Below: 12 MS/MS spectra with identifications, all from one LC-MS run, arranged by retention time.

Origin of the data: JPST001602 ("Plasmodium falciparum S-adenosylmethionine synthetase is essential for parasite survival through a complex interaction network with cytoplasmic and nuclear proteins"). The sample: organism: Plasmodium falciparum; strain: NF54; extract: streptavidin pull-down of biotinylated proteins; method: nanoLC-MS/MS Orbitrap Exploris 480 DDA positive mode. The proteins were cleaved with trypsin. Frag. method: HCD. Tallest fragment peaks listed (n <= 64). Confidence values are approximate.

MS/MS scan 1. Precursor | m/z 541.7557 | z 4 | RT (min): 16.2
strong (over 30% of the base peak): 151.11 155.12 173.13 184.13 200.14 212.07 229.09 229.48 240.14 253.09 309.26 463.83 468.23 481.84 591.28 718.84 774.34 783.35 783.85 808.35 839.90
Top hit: GSINNLEEDEKKDTSNNEK, 0.90
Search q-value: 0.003
Neutral mass: 2162.994 Da
Peak identities:
240.14 b3-H2O+
468.23 y8++
591.28 y5+
718.84 y12++
774.34 y13-H2O++
783.35 y13++
839.90 y14++

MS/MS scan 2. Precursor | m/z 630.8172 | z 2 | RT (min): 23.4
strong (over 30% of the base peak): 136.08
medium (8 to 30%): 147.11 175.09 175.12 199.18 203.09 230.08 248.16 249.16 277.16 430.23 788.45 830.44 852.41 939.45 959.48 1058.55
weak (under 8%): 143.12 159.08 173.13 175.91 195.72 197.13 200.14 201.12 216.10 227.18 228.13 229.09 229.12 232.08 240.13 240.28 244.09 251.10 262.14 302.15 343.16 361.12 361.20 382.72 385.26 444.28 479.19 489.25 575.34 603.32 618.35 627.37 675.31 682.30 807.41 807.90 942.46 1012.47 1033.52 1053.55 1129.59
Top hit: MAVENINNIDK, 0.99
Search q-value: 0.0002
Neutral mass: 1259.620 Da
Peak identities:
147.11 y1+
175.09 a2+
203.09 b2+
262.14 y2+
302.15 b3+
603.32 y5+
830.44 y7+
942.46 y8-NH3+
959.48 y8+
1058.55 y9+
1129.59 y10+

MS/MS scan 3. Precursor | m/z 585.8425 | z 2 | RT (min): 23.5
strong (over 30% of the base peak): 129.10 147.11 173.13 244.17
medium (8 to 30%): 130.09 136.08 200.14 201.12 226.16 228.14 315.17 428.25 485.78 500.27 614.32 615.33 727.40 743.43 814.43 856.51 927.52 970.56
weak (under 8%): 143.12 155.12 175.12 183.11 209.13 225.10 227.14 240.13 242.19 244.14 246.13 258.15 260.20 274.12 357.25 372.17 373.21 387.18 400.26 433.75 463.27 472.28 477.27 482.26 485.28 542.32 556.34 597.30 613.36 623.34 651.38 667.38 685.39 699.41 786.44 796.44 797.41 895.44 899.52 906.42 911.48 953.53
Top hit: SLNIKEEIPK, 0.99
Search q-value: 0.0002
Neutral mass: 1169.670 Da
Peak identities:
129.10 y1-H2O+
130.09 y1-NH3+
147.11 y1+
173.13 a2+
183.11 b2-H2O+
200.14 int LN-CO
201.12 b2+
226.16 y2-H2O+
227.14 y2-NH3+
228.14 int LN
240.13 int KE-H2O
242.19 int IK
244.17 y2+
258.15 int KE
315.17 b3+
357.25 y3+
372.17 int EEI
387.18 int KEE
400.26 a4+
428.25 b4+
477.27 y8-NH3++
485.28 int NIKE
485.78 y8++
500.27 int IKEE
542.32 y9++
556.34 b5+
615.33 y5+
667.38 b6-H2O+
685.39 b6+
743.43 y6+
786.44 a7+
797.41 b7-NH3+
814.43 b7+
856.51 y7+
899.52 a8+
927.52 b8+
953.53 y8-NH3+
970.56 y8+

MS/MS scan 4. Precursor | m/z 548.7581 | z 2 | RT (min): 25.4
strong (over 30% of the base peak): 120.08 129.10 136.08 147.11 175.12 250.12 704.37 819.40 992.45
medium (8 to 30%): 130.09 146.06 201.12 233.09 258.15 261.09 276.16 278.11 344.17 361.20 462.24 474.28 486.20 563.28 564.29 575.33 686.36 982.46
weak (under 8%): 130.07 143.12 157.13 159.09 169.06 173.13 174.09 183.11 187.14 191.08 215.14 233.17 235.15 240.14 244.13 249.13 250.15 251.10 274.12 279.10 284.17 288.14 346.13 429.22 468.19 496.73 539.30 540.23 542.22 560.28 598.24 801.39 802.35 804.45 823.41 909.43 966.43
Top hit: NYDETIWR, 0.99
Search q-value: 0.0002
Neutral mass: 1095.502 Da
Peak identities:
136.08 imm(Y)
159.09 imm(W)
175.12 y1+
187.14 int TI-CO
215.14 int TI
250.12 a2+
261.09 b2-NH3+
278.11 b2+
279.10 int YD
344.17 y2-NH3+
346.13 int DET
361.20 y2+
474.28 y3+
575.33 y4+
686.36 y5-H2O+
704.37 y5+
801.39 y6-H2O+
819.40 y6+
982.46 y7+

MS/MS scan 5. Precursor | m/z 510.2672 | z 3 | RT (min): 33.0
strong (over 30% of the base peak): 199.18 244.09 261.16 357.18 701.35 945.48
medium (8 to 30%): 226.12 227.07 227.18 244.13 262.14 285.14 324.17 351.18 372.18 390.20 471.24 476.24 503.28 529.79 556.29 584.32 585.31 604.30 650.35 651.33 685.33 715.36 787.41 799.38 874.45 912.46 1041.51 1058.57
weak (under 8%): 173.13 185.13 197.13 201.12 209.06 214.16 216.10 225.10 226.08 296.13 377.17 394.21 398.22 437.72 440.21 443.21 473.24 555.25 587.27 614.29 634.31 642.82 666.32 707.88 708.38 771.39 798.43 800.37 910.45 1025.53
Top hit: SVHFIMLPQVDDK, 0.99
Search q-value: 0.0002
Neutral mass: 1527.780 Da
Peak identities:
244.13 y2-H2O+
262.14 y2+
324.17 b3+
351.18 y6++
377.17 y3+
398.22 int HFI
440.21 int PQVD
471.24 b4+
473.24 y8++
476.24 y4+
529.79 y9++
555.25 int PQVDD
584.32 b5+
587.27 y5-NH3+
604.30 y5+
701.35 y6+
715.36 b6+
945.48 y8+
1058.57 y9+
Apparently also in the isolation window: LLDQLASHFIENK, charge 3, m/z 509.94; its peaks: b2+ 227.18, y2+ 261.16, y3+ 390.20, y4+ 503.28, y5+ 650.35, y6+ 787.41, y7+ 874.45

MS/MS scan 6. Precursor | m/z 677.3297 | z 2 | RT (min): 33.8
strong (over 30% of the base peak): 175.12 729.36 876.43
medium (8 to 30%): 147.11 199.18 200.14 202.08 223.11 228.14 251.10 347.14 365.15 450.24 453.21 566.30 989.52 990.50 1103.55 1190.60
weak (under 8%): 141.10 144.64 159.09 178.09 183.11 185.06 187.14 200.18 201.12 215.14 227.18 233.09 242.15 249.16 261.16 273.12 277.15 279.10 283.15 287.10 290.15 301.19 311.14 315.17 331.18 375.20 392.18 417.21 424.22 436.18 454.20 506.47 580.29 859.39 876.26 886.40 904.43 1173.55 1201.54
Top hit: YSNIFYLYDR, 0.99
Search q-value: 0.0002
Neutral mass: 1352.645 Da
Peak identities:
175.12 y1+
200.14 int NI-CO
202.08 int SN
223.11 a2+
228.14 int NI
233.09 b2-H2O+
249.16 int YL-CO
251.10 b2+
273.12 y2-NH3+
277.15 int YL
279.10 int YD
283.15 int FY-CO
290.15 y2+
311.14 int FY
315.17 int SNI
347.14 b3-H2O+
365.15 b3+
375.20 int NIF
424.22 int IFY
436.18 y3-NH3+
453.21 y3+
566.30 y4+
729.36 y5+
876.43 y6+
989.52 y7+
1103.55 y8+
1173.55 y9-NH3+
1190.60 y9+

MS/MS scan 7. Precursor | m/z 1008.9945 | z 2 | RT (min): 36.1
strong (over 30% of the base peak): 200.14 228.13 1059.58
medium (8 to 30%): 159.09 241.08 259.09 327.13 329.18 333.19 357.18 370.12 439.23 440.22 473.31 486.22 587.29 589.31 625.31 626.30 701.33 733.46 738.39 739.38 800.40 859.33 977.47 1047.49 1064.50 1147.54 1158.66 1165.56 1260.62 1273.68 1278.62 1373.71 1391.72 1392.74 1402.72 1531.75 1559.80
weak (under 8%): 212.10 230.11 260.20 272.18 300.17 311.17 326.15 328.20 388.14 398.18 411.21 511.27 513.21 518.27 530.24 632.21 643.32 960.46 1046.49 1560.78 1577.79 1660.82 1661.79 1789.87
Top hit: NIEEEEDVPNDFINVIK, 0.99
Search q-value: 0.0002
Neutral mass: 2015.974 Da
Peak identities:
200.14 a2+
212.10 int PN
228.13 b2+
241.08 int EE-H2O
259.09 int EE
260.20 y2+
311.17 int VPN
327.13 int PND
329.18 a3+
357.18 b3+
370.12 int EEE-H2O
388.14 int EEE
473.31 y4+
486.22 b4+
587.29 int PNDFI
701.33 int PNDFIN
733.46 y6+
859.33 b7+
1059.58 y9+
1158.66 y10+
1273.68 y11+
1402.72 y12+
1531.75 y13+
1660.82 y14+
1789.87 y15+

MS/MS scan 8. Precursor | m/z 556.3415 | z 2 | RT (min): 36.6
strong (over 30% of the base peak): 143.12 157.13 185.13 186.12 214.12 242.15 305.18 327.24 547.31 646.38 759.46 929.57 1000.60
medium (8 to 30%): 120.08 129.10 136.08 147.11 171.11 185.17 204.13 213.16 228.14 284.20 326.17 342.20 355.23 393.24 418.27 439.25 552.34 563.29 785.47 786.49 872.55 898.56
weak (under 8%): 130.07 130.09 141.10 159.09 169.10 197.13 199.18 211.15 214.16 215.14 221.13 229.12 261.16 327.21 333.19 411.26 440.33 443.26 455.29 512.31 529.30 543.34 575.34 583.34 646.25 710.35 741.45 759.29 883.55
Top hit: NVLPIDLISK, 0.90
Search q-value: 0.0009
Neutral mass: 1110.668 Da
Peak identities:
129.10 y1-H2O+
130.09 y1-NH3+
147.11 y1+
186.12 a2+
214.12 b2+
327.21 b3+
393.24 y7++
575.34 y5+
785.47 y7+
898.56 y8+

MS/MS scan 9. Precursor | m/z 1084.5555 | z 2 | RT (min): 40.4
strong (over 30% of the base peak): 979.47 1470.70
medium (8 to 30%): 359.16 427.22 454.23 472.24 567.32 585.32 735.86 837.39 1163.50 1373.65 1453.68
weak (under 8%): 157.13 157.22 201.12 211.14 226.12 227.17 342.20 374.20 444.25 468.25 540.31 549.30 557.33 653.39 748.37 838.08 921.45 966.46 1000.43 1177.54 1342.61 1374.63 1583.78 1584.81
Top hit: GSVDILLPPIYYNSNNNFK, 0.90
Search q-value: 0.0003
Neutral mass: 2167.096 Da
Peak identities:
211.14 int LP
226.12 b3-H2O+
342.20 int DIL
359.16 b4+
374.20 int PIY
444.25 a5+
454.23 b5-H2O+
472.24 b5+
557.33 a6+
567.32 b6-H2O+
585.32 b6+
735.86 y12++
837.39 y7+
1000.43 y8+
1163.50 y9+
1373.65 y11+
1453.68 y12-NH3+
1470.70 y12+
1583.78 y13+

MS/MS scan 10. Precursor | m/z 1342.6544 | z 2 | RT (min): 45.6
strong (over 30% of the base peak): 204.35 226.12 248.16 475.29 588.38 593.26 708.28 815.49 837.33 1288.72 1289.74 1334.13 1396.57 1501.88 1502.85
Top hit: SFDKDDESQMNVSC(+57.02)LLNILNITK, 0.90
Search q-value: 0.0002
Neutral mass: 2683.294 Da
Peak identities:
248.16 y2+
475.29 y4+
588.38 y5+
593.26 b5+
708.28 b6+
815.49 y7+
837.33 b7+
1288.72 y11+
1334.13 precursor-NH3++
1396.57 b12+

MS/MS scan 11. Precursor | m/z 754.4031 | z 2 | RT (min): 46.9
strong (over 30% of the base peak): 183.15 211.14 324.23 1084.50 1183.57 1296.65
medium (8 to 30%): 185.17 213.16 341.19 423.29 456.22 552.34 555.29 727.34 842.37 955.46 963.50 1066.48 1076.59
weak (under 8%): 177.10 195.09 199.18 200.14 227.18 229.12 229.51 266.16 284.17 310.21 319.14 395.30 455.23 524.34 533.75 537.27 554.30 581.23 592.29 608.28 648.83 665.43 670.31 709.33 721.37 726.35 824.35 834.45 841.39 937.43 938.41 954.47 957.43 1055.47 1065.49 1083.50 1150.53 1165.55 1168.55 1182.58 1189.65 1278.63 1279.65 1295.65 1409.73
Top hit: GFNIIELLSASGMR, 0.90
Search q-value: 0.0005
Neutral mass: 1506.792 Da
Peak identities:
177.10 a2+
319.14 b3+
608.28 y6+
721.37 y7+
834.45 y8+
963.50 y9+
1076.59 y10+
1189.65 y11+

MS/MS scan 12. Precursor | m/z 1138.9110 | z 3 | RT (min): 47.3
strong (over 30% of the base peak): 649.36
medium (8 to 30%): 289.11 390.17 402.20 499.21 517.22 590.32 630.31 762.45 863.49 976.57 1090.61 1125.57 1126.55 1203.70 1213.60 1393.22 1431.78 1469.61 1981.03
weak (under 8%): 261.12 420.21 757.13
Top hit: DISSNIPYVSC(+57.02)FEKDDIDLLNITIPEYIK, 0.90
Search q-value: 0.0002
Neutral mass: 3413.711 Da
Peak identities:
289.11 int SSN
390.17 int PEY
402.20 int ISSN
499.21 b5-H2O+
517.22 b5+
630.31 b6+
649.36 y5+
762.45 y6+
863.49 y7+
976.57 y8+
1090.61 y9+
1203.70 y10+
1213.60 y20++
1393.22 y23++